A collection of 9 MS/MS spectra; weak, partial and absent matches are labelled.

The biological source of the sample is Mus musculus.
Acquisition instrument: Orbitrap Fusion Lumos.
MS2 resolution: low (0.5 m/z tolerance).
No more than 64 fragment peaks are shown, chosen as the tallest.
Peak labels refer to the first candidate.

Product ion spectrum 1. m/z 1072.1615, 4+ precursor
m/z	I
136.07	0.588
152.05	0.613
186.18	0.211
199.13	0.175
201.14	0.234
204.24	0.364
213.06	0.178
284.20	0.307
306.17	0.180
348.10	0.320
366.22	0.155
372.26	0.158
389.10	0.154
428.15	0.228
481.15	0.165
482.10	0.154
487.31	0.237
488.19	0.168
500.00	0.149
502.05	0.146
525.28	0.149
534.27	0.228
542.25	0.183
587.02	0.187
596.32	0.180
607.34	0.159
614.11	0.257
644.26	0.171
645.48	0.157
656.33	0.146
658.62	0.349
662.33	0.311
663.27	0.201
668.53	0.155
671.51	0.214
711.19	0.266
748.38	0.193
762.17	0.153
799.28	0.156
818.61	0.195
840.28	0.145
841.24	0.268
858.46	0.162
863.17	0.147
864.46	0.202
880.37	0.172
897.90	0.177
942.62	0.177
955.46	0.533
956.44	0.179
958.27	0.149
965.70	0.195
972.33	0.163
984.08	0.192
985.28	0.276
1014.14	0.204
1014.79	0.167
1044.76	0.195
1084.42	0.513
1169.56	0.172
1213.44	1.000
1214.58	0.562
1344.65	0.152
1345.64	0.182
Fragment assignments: none made
Shortlist: unknown

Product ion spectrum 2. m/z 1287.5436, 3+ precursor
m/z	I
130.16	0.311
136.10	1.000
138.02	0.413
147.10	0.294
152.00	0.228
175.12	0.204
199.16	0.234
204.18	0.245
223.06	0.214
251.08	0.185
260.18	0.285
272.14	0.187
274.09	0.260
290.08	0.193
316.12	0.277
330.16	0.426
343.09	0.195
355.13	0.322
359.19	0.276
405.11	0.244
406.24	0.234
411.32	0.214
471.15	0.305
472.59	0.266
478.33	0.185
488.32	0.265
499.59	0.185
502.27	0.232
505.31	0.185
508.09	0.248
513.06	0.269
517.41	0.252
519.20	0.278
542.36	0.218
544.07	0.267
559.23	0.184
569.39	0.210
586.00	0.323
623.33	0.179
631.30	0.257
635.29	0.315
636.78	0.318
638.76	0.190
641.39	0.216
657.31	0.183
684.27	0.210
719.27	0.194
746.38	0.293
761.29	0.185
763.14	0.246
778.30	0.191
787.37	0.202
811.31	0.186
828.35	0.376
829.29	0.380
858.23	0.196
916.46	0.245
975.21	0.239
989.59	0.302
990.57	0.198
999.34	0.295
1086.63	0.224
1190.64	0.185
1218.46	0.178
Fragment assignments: none made
Shortlist: unknown

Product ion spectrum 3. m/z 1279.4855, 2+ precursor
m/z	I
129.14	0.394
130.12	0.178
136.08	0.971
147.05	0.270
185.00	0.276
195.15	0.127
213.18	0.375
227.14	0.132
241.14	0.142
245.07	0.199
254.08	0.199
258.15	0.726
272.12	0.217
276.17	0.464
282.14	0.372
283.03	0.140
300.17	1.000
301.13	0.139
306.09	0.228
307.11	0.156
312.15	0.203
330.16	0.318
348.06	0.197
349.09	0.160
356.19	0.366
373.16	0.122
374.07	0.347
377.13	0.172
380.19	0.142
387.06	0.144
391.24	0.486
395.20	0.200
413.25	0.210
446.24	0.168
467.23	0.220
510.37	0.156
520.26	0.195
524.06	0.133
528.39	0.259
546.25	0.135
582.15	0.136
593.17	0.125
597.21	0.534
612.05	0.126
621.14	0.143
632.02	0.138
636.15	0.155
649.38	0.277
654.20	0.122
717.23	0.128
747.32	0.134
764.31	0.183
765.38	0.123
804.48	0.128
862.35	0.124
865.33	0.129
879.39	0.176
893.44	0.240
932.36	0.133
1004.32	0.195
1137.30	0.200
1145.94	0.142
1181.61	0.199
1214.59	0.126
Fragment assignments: none made
Shortlist: unidentified

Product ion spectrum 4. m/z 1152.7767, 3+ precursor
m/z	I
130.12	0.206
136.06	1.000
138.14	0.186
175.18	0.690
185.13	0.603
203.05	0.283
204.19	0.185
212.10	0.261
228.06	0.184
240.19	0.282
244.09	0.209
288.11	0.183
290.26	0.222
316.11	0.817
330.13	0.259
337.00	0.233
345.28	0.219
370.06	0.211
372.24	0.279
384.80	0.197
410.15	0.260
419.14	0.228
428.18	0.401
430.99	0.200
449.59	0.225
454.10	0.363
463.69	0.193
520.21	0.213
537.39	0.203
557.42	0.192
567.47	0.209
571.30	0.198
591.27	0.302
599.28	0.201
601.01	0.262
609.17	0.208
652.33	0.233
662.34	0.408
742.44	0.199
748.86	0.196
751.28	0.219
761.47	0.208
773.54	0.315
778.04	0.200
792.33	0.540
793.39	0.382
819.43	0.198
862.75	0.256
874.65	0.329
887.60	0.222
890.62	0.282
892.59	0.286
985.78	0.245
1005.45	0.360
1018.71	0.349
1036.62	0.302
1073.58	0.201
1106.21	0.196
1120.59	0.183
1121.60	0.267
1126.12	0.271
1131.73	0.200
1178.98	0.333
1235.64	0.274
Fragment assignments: none made
Shortlist: unassigned

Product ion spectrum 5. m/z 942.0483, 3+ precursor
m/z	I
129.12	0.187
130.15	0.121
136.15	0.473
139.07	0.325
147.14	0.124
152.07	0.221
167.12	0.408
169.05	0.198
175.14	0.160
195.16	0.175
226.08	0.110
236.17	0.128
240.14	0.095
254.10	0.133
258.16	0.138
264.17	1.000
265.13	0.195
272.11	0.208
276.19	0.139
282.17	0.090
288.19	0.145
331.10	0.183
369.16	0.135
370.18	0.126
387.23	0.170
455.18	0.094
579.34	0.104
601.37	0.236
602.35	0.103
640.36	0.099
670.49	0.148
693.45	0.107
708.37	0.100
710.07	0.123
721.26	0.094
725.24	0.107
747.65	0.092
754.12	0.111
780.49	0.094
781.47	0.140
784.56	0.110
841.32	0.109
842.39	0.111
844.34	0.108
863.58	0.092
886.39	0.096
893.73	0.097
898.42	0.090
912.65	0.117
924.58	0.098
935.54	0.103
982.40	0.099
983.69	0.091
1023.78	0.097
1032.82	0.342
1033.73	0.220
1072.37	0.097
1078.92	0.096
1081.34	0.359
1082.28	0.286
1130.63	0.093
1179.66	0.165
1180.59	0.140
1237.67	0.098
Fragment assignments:
* 147.14 = y(1)
* 276.19 = y(2)
* 139.07 = y(2)^2
* 601.37 = y(5)
* 898.42 = y(24)^3
* 579.34 = b(12)^2
* 129.12 = y(1)-H2O
* 258.16 = y(2)-H2O
* 387.23 = y(3)-H2O
* 670.49 = y(6)-H3PO4
* 935.54 = y(8)-H3PO4
* 1032.82 = y(19)-H3PO4^2
* 272.11 = b(3)-H3PO4
* 369.16 = b(4)-H3PO4
* 175.14 = a(2)
* 912.65 = y(16)-H3PO4^2 or y(15)^2
* 1130.63 = y(20)^2 or b(13)-H3PO4
* 602.35 = y(5) isotope
Shortlist: {"MAS[Phospho]PPPSGPPSAAHT[Phospho]PFHQS[Phospho]PVEEK with an M+1 precursor": "50%", "MAS[Phospho]PPPSGPPS[Phospho]AAHTPFHQS[Phospho]PVEEK with an M+1 precursor": "40%", "MAS[Phospho]PPPS[Phospho]GPPSAAHTPFHQS[Phospho]PVEEK with an M+1 precursor": "10%"}
The fragments leave the site open.

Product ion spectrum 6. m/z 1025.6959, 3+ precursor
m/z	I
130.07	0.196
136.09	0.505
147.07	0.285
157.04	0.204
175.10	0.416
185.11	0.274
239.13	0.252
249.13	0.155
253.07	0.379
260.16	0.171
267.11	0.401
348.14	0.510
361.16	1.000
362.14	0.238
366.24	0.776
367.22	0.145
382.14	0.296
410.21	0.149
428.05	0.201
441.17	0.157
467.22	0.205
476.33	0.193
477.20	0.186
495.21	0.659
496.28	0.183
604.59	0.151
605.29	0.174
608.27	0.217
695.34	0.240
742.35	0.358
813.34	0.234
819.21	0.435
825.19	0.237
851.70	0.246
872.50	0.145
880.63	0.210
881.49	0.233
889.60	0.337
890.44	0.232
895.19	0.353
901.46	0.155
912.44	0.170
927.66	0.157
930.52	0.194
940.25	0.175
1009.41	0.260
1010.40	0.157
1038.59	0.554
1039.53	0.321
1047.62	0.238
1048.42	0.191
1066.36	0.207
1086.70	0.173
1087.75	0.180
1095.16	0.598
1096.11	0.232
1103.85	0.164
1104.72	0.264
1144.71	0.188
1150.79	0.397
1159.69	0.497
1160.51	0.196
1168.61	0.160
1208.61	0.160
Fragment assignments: none made
Shortlist: none found

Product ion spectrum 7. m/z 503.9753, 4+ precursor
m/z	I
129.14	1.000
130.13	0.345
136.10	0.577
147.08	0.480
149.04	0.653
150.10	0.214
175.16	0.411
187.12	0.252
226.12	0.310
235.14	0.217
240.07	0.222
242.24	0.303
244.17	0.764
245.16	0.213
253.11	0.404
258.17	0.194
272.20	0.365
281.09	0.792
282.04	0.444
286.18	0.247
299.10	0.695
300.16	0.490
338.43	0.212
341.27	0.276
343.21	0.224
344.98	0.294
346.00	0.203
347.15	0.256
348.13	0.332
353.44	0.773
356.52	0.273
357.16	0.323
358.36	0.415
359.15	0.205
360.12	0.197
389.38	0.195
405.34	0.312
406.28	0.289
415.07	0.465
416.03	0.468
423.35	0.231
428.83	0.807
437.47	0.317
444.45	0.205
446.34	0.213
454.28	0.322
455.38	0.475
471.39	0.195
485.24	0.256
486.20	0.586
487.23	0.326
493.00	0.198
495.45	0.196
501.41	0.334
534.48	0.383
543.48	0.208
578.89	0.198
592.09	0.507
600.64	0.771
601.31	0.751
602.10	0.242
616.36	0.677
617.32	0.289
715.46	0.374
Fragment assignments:
* 147.08 = y(1)
* 244.17 = y(2)
* 501.41 = y(4)
* 616.36 = y(5)
* 286.18 = b(2)
* 343.21 = b(3)
* 471.39 = b(4)
* 493.00 = b(9)-H3PO4^2
* 543.48 = b(10)-H3PO4^2
* 258.17 = a(2)
* 129.14 = a(1) or y(1)-H2O
* 358.36 = b(6)^2 or y(6)^2
* 715.46 = y(6) or b(6)
* 617.32 = y(5) isotope
Shortlist: {"REGKEDEAS[Phospho]TDVDEKPK": "80%", "REGKEDEAST[Phospho]DVDEKPK": "20%"}
The fragments leave the site open.

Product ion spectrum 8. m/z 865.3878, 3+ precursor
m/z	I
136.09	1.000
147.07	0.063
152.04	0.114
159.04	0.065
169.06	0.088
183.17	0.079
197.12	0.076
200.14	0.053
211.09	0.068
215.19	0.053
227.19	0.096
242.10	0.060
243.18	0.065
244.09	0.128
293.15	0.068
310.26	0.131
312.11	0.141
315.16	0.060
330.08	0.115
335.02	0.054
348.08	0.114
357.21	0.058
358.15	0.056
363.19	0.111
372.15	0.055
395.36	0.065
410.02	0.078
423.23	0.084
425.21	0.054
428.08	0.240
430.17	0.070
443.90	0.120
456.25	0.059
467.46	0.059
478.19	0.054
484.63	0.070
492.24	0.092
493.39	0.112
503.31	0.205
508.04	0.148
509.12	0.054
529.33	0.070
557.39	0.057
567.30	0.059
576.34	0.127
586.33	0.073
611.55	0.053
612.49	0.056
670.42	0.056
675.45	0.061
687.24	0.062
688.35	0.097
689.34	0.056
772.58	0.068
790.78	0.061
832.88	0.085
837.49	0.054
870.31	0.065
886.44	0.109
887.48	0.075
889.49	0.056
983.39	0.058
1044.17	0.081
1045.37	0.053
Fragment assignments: none made
Shortlist: no confident match

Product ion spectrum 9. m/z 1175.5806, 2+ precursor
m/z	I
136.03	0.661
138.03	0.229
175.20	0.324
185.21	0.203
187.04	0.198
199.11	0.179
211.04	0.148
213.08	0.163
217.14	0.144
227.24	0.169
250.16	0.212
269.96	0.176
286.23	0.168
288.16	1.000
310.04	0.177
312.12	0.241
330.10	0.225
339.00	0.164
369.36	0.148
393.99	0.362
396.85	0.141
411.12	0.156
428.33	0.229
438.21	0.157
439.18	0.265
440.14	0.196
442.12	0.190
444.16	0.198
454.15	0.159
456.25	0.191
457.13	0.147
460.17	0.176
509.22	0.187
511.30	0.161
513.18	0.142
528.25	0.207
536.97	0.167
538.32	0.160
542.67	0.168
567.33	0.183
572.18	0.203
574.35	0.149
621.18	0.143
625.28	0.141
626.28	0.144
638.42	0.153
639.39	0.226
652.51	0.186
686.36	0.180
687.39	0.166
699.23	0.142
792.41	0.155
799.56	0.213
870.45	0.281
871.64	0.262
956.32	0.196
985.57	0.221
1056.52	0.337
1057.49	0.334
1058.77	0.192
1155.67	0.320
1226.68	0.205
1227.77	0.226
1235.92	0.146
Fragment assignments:
* 175.20 = y(1)
* 288.16 = y(2)
* 460.17 = y(4)
* 686.36 = y(6)
* 799.56 = y(7)
* 870.45 = y(8)
* 985.57 = y(9)
* 1056.52 = y(10)
* 1155.67 = y(11)
* 1226.68 = y(12)
* 792.41 = y(15)^2
* 213.08 = b(2)
* 428.33 = b(4)
* 652.51 = b(6)
* 310.04 = b(3)-NH3
* 411.12 = b(4)-NH3
* 185.21 = a(2)
Shortlist: {"VLNTGS[Phospho]DVEEAVADALLLGDIR": "80%", "VLNT[Phospho]GSDVEEAVADALLLGDIR": "20%"}
The fragments leave the site open.